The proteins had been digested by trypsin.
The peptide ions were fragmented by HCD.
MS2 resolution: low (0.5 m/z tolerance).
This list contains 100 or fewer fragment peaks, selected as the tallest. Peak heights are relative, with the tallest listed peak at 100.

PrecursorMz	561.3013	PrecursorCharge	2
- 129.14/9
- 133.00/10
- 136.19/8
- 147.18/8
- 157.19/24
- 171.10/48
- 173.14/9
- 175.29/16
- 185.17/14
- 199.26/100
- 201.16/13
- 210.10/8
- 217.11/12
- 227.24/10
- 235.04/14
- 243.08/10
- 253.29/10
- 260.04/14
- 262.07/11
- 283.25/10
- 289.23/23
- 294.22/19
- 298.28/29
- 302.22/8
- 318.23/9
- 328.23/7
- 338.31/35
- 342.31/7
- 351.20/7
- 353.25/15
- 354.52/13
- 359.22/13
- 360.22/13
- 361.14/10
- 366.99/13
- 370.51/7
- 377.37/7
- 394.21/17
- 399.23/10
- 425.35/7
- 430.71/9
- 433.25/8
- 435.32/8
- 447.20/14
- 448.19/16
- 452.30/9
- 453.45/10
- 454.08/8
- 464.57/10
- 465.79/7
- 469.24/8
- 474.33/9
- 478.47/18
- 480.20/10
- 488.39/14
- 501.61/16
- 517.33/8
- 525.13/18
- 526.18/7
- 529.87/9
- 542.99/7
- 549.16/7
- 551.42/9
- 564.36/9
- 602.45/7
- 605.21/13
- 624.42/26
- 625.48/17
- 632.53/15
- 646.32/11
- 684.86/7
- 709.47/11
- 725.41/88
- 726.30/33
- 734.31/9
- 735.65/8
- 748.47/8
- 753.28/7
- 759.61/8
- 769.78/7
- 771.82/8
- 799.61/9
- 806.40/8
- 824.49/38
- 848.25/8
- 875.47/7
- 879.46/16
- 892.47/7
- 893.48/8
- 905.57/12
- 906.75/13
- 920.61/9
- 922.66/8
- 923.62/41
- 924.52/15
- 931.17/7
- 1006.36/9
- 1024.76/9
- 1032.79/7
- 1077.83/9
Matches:
- VVVVTGNDYR [99%]
Modified residues: none; Elemental formula: C49H80N14O16; Monoisotopic mass: 1120.5877 Da; Share of listed intensity explained: 38%; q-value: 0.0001; Precursor neutral mass: 1120.588 Da; Residues the ladder does not order: G6-D8
Fragment annotation: [(136.19, "immonium Y"), (157.19, "y1-H2O"), (171.10, "a2"), (175.29, "y1"), (199.26, "b2"), (298.28, "b3"), (338.31, "y2"), (435.32, "y3-H2O"), (453.45, "y3 or y8-H2O^2+"), (624.42, "y5"), (725.41, "y6"), (726.30, "y6 isotope"), (824.49, "y7"), (905.57, "y8-H2O"), (923.62, "y8"), (924.52, "y8 isotope")]